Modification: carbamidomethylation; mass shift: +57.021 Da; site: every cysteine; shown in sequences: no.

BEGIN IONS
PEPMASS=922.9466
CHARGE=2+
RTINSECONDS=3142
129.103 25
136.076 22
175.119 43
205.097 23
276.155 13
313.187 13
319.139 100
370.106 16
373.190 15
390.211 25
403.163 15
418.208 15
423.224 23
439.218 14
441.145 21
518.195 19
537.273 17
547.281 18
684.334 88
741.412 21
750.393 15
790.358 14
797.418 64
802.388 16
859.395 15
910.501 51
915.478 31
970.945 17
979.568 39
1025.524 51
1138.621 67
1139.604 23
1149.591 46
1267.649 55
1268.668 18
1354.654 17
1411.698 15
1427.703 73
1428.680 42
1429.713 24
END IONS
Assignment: FGNVCELDIIFNFEK (secure)
Mods: only the fixed ones | Elemental formula: C85H125N19O25S | Precursor mass error: -1.5 ppm | Bonds covered: 11 of 14 | Precursor neutral mass: 1843.879 Da | Residues whose order the peaks leave open: F1-G2, F11-N12, E14-K15
Peaks accounted for:
- 129.103: y(1)-18
- 205.097: b(2)
- 276.155: y(2)
- 319.139: b(3)
- 390.211: a(4)
- 403.163: internal-CEL
- 418.208: b(4)
- 423.224: y(3)
- 684.334: y(5)
- 797.418: y(6)
- 910.501: y(7)
- 1025.524: y(8)
- 1138.621: y(9)
- 1267.649: y(10)

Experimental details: Derived from Homo sapiens. Conditions of this sample: run type: fraction series; strain: Hep3B; material: cells; health: hepatocellular carcinoma; method: Q Exactive, data-dependent LC-MS/MS; fraction: fraction 13. Which fragmentation method? HCD.